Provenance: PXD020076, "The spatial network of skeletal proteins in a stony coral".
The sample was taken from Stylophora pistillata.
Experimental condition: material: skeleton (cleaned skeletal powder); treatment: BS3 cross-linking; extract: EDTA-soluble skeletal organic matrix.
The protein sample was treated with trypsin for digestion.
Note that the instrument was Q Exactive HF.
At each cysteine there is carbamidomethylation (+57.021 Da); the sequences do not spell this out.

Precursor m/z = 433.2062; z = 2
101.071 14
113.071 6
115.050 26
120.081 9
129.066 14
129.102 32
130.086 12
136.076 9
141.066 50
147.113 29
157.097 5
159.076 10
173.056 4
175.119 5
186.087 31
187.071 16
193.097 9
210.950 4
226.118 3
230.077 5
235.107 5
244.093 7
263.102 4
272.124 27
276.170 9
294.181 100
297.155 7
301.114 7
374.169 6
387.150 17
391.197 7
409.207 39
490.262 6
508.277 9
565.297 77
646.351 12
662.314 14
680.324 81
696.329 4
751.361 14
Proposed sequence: GGAN(+0.98)GVDFK (0.99)
Bond coverage: 7 of 8 | Protein: Uncharacterized protein (AWC38_SpisGene18490, A0A2B4RL15) | Location: 786-794 | Taxon: Stylophora pistillata
Peak assignments: 147.113 is y1, 294.181 is y2, 409.207 is y3, 508.277 is y4, 565.297 is y5, 680.324 is y6, 751.361 is y7, 115.050 is b2, 186.087 is b3, 301.114 is b4, 129.102 is y1-H2O, 130.086 is y1-NH3, 276.170 is y2-H2O, 391.197 is y3-H2O, 490.262 is y4-H2O, 662.314 is y6-H2O, 101.071 is internal GA-CO, 129.066 is internal GA, 157.097 is internal GV, 159.076 is internal AN(+0.98)-CO, 173.056 is internal N(+0.98)G, 187.071 is internal AN(+0.98), 235.107 is internal DF-CO, 244.093 is internal GAN(+0.98), 263.102 is internal DF, 272.124 is internal N(+0.98)GV, 387.150 is internal N(+0.98)GVD, 120.081 is Imm-F